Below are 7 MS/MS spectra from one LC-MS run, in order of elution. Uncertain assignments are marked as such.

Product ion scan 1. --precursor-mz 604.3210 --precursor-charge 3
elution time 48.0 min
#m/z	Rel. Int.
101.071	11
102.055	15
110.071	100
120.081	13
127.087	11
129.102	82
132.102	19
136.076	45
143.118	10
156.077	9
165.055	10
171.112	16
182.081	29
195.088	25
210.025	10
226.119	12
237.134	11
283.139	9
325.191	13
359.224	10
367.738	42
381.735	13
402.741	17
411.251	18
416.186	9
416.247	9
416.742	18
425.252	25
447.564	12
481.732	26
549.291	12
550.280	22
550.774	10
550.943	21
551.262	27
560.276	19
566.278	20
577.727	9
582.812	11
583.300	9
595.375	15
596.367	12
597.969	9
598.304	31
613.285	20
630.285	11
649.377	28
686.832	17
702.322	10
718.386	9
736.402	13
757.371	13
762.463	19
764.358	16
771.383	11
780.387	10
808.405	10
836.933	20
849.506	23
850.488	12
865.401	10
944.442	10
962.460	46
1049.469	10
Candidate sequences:
* KLHVGNISPTC[+57.0215]TNKEL (probable)
Organism: Homo sapiens
Peak identities:
* 110.071 = imm H
* 962.460 = y8+
* 649.377 = b6+
* 481.732 = y8++
* 425.252 = b8++
* 849.506 = b8+
* 132.102 = y1+
* 762.463 = b7+
* 416.742 = b8-NH3++
* 764.358 = y6+
* 102.055 = imm E
* 325.191 = b6++
* 381.735 = b7++
* 865.401 = y7+
* 702.322 = internal PTC[+57.0215]TNK
* 944.442 = y8-H2O+
* 416.247 = b8-H2O++

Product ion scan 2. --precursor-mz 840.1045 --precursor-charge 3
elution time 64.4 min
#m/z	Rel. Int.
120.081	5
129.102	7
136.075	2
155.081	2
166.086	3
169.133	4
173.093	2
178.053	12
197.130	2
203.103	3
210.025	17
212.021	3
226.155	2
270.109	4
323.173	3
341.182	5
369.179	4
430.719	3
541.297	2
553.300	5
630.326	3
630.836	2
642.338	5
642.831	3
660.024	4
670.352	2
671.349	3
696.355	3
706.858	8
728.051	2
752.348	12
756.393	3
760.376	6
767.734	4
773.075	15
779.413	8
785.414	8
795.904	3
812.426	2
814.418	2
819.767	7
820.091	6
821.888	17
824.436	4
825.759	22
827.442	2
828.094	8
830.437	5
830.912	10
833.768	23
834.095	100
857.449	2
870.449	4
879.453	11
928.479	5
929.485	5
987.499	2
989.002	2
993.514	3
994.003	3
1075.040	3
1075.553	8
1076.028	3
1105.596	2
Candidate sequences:
* AEALREVSAAREEVPGRRGFPGY isolated at M+1 (probable)
Peak identities:
* 834.095 = p-NH3+++
* 833.768 = p-H2O+++
* 773.075 = y21+++
* 706.858 = b13++
* 120.081 = imm F
* 553.300 = y10++
* 642.338 = b12++
* 824.436 = b16-H2O++
* 756.393 = b14++
* 671.349 = b6+ iso1
* 696.355 = y6+
* 795.904 = y14++
* 989.002 = y18++
* 670.352 = b6+
* 136.075 = imm Y
* 173.093 = a2+
* 1105.596 = y10+

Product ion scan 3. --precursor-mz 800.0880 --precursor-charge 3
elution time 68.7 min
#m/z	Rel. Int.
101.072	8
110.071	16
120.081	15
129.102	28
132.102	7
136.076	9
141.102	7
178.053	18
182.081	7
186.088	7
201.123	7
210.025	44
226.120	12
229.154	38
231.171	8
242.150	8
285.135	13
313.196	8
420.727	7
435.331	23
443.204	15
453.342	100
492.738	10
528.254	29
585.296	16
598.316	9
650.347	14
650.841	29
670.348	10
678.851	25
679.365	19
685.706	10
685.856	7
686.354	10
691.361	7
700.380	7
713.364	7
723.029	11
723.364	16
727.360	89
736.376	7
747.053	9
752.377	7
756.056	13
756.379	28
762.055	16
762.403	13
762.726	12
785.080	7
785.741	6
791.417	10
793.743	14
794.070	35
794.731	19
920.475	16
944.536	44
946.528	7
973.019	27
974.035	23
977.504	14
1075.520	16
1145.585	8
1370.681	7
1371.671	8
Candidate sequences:
* KENGGARLAEYHAKATEHLSTL isolated at M+2 (outside chance)
* LSAMHGLIM[+15.9949]GGLEVISITDNTPI (outside chance)
Peak identities (top candidate):
* 110.071 = imm H
* 920.475 = y16++
* 793.743 = p-NH3+++
* 686.354 = y12++ iso1
* 136.076 = imm Y
* 1370.681 = y12+
* 685.856 = y12++
* 132.102 = y1+
* 713.364 = b7+

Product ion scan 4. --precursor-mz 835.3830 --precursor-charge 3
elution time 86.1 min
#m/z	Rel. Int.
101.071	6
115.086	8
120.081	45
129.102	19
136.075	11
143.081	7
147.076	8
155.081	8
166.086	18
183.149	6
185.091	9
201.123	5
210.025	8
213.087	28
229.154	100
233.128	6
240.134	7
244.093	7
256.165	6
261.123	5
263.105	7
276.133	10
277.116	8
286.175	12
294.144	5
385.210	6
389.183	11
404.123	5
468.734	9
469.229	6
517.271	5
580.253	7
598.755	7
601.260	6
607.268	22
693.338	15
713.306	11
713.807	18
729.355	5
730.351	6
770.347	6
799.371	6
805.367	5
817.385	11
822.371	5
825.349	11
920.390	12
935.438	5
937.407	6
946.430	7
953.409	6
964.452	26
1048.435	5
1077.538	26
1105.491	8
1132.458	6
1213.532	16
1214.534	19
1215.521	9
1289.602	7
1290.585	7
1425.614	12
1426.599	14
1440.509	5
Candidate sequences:
* AALEKGC[+57.0215]SFLPDPYQKQC[+57.0215]DQF isolated at M+2 (secure)
Organism: Homo sapiens
Peak identities:
* 120.081 = imm F
* 1077.538 = b10+
* 964.452 = b9+
* 607.268 = y9++
* 1214.534 = y9+ iso1
* 713.807 = y11++ iso1
* 166.086 = y1+
* 1213.532 = y9+
* 1425.614 = y11+
* 713.306 = y11++
* 389.183 = internal PYQ
* 817.385 = b8+
* 136.075 = imm Y
* 825.349 = y6+
* 276.133 = y2-H2O+
* 277.116 = y2-NH3+
* 115.086 = a2+
* 143.081 = b2+
* 598.755 = y9-NH3++
* 1289.602 = b12+
* 101.071 = imm Q
* 385.210 = b4+
* 953.409 = y7+
* 601.260 = internal PDPYQ
* 730.351 = b7+
* 256.165 = b3+
* 799.371 = b8-H2O+
* 805.367 = internal PYQKQC[+57.0215]
* 404.123 = internal QC[+57.0215]D
* 729.355 = internal PDPYQK
* 294.144 = y2+

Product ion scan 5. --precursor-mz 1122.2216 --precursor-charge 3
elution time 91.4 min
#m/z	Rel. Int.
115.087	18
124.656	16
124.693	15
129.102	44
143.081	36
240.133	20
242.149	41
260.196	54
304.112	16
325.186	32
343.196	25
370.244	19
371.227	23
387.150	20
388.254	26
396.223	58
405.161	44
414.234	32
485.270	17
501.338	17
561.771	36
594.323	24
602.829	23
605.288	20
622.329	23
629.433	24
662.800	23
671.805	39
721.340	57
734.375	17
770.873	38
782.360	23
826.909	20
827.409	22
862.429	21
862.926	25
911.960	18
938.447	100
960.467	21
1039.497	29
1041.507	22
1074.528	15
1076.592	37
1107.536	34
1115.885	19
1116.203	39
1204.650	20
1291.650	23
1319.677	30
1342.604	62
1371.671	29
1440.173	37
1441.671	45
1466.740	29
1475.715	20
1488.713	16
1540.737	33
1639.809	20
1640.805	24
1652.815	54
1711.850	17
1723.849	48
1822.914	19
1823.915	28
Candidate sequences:
* C[+57.0215]PTTIRSHFQHVFLVVRAHTPC[+57.0215]TPHTTY isolated at M+1 (outside chance)
* C[+57.0215]PTTIRSHFQ[+0.9840]HVFLVVRAHTPC[+57.0215]TPHTTY (outside chance)
Peak identities (top candidate):
* 721.340 = y12++
* 1441.671 = y12+
* 770.873 = y13++
* 1540.737 = y13+
* 1640.805 = y14+ iso1
* 1639.809 = y14+
* 1115.885 = p-H2O+++

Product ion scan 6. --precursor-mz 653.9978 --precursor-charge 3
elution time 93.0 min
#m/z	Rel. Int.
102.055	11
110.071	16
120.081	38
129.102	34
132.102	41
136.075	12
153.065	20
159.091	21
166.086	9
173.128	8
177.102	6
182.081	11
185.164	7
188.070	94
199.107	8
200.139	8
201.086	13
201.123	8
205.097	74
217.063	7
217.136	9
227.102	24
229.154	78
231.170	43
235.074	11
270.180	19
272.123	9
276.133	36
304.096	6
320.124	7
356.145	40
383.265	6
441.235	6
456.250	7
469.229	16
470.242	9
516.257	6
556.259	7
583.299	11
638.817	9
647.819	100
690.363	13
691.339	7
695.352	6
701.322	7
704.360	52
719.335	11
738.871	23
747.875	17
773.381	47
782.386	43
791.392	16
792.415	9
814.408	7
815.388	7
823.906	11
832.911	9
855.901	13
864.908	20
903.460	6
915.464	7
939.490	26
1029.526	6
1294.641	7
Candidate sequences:
* KGETKTFFPEEISSM[+15.9949]VL isolated at M+1 (secure)
Organism: Homo sapiens
Peak identities:
* 647.819 = b11++
* 704.360 = b12++
* 782.386 = b14-H2O++
* 231.170 = y2+
* 132.102 = y1+
* 356.145 = internal PEE
* 120.081 = imm F
* 939.490 = b8+
* 738.871 = b13-H2O++
* 864.908 = b15++
* 747.875 = b13++
* 791.392 = b14++
* 469.229 = internal PEEI
* 855.901 = b15-H2O++
* 102.055 = imm E
* 583.299 = b10++
* 638.817 = b11-H2O++
* 556.259 = internal PEEIS
* 1294.641 = b11+
* 695.352 = b12-H2O++

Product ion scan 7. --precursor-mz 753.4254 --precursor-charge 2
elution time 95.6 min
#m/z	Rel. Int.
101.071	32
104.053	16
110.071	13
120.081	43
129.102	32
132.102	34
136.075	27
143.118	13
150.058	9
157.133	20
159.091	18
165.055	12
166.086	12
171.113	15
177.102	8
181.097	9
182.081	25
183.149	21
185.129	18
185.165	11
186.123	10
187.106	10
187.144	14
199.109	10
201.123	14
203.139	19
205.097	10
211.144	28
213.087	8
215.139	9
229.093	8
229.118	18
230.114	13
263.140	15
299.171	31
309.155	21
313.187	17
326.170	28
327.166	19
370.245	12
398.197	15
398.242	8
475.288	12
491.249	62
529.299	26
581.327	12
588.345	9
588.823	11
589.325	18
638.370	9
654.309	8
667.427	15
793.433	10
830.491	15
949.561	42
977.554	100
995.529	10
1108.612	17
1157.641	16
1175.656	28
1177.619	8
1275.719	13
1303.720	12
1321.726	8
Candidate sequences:
* LANVIRYFPTQAL (secure)
Peak identities:
* 977.554 = b8+
* 120.081 = imm F
* 949.561 = a8+
* 132.102 = y1+
* 101.071 = imm Q
* 299.171 = b3+
* 1175.656 = b10+
* 136.075 = imm Y
* 529.299 = y5+
* 309.155 = internal PTQ-H2O
* 157.133 = a2+
* 203.139 = y2+
* 327.166 = internal PTQ
* 185.129 = b2+
* 1108.612 = y9+
* 313.187 = y3-H2O+
* 1157.641 = b10-H2O+
* 830.491 = b7+
* 667.427 = b6+
* 1275.719 = a11+
* 370.245 = a4+
* 1303.720 = b11+
* 995.529 = y8+
* 1321.726 = y11+
* 398.242 = b4+

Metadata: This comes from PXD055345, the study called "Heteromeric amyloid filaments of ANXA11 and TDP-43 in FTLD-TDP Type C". Origin (species): Homo sapiens. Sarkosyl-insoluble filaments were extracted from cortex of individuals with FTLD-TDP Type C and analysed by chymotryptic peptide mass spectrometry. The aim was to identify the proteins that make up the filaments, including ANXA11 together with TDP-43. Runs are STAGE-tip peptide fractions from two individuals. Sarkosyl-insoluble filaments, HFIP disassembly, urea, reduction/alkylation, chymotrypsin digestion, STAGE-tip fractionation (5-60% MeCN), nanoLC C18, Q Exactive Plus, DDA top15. Experimental condition: material: prefrontal cortex, sarkosyl-insoluble filament extract; clinical group: FTLD-TDP type C; extract: sarkosyl-insoluble, chymotrypsin digest; fraction: 4. The peptides come from proteins digested with chymotrypsin. Run on Q Exactive Plus, fragmented with HCD.